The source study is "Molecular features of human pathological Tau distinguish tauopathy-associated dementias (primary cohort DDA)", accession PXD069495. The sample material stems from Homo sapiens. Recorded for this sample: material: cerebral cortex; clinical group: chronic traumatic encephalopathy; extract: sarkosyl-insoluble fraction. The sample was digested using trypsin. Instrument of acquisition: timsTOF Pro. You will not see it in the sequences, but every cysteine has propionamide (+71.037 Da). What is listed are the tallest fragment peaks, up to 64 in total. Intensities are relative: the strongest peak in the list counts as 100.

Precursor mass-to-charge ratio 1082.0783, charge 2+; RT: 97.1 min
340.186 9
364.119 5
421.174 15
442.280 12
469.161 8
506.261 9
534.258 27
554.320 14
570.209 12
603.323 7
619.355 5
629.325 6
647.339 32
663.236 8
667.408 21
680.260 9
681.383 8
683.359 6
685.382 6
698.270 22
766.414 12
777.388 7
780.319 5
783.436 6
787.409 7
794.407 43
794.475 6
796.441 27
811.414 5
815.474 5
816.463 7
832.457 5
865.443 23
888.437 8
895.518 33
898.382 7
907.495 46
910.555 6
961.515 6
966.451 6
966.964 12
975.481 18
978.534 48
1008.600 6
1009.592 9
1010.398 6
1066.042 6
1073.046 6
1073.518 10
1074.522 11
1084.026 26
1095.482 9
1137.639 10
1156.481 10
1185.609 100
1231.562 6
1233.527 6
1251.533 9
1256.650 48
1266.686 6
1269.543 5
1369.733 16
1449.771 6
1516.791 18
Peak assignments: 442.280 (y4); 787.409 (y7); 888.437 (y8); 975.481 (y9); 1185.609 (y11); 1256.650 (y12); 1369.733 (y13); 685.382 (y13^2+); 1516.791 (y14); 421.174 (b3); 534.258 (b4); 647.339 (b5); 794.407 (b6); 907.495 (b7); 978.534 (b8); 629.325 (b5-H2O); 777.388 (b6-NH3); 961.515 (b8-NH3); 506.261 (a4); 766.414 (a6); 1073.046 (parent-H2O^2+); 340.186 (int(EPL))
Peptide: YEQLLFLAPLSTSEEPLGR
Confidence: confident
Molecular formula: C99H155N23O31
Monoisotopic mass: 2162.1259 Da
Error: +7.4 ppm
Intensity explained: 54%
Protein: Arf-GAP with GTPase, ANK repeat and PH domain-containing protein 2 (AGAP2, Q99490)
Protein positions: 1038-1056
Species: Homo sapiens
Neutral mass: 2162.142 Da